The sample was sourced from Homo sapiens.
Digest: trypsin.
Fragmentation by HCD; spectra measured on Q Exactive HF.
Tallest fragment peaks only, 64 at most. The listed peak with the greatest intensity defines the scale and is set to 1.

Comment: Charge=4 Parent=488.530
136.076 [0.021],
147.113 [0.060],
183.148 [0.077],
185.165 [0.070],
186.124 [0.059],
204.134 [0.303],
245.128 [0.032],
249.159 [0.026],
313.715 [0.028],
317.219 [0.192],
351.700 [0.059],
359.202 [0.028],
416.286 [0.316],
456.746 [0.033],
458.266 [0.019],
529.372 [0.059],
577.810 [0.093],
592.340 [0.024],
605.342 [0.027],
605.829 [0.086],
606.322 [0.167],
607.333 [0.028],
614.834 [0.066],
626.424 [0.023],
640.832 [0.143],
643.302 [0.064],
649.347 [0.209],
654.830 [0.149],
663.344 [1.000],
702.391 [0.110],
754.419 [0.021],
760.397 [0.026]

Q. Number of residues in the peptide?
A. Its length is 17 residues.

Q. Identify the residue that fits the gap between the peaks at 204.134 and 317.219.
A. Here the gap is 113.085, a match for leucine or isoleucine (L/I) with its residue mass of 113.084.

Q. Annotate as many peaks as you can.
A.
147.113,y1
204.134,y2
317.219,y3
416.286,y4
529.372,y5
626.424,y6
313.715,y6^2
643.302,b5
456.746,b7^2
577.810,b9^2
606.322,b10^2
663.344,b11^2
186.124,y2-H2O
654.830,b11-NH3^2

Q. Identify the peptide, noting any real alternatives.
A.
* DRIEEIRLEGNPIVLGK, almost certain, 99%

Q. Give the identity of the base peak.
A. The m/z 663.344 peak is b11^2, meaning the first 11 residues (DRIEEIRLEGN), charge 2+.